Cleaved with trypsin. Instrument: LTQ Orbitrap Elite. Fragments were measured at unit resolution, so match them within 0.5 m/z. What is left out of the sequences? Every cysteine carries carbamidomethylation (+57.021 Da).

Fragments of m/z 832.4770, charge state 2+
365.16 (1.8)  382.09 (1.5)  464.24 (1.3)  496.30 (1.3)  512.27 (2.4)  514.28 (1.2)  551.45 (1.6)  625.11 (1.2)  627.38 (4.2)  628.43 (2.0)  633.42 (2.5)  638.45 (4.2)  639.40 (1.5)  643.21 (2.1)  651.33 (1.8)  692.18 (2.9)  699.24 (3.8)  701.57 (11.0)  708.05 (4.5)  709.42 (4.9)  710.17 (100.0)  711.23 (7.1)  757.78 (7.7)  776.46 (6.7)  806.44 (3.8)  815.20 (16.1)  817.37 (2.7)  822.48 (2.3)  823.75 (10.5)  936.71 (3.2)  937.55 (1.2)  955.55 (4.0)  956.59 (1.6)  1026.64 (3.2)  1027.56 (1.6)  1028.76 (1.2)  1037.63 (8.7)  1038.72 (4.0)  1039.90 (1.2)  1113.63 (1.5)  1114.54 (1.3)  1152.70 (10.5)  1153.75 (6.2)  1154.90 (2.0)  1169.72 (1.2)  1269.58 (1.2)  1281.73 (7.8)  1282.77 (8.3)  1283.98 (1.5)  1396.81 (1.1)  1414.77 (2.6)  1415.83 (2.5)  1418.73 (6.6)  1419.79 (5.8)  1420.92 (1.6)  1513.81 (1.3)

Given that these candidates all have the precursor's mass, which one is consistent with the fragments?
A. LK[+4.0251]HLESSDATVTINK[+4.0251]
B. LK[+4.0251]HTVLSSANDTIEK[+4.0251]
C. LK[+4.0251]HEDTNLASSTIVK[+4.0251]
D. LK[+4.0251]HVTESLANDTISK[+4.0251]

C fits best. Counting the matched b and y ions gives 8 for A, 5 for B, 21 for C and 5 for D.

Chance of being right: 99%
Peak identities:
551.45  y5
638.45  y6
709.42  y7
822.48  y8
936.71  y9
1037.63  y10
1152.70  y11
1281.73  y12
1418.73  y13
710.17  y13^2+
512.27  b4
627.38  b5
955.55  b8
1026.64  b9
1113.63  b10
1414.77  b13
708.05  b13^2+
1513.81  b14
1396.81  b13-H2O
823.75  parent-H2O^2+
628.43  b5 isotope
639.40  y6 isotope
956.59  b8 isotope
1027.56  b9 isotope
1038.72  y10 isotope
1114.54  b10 isotope
1153.75  y11 isotope
1415.83  b13 isotope
1419.79  y13 isotope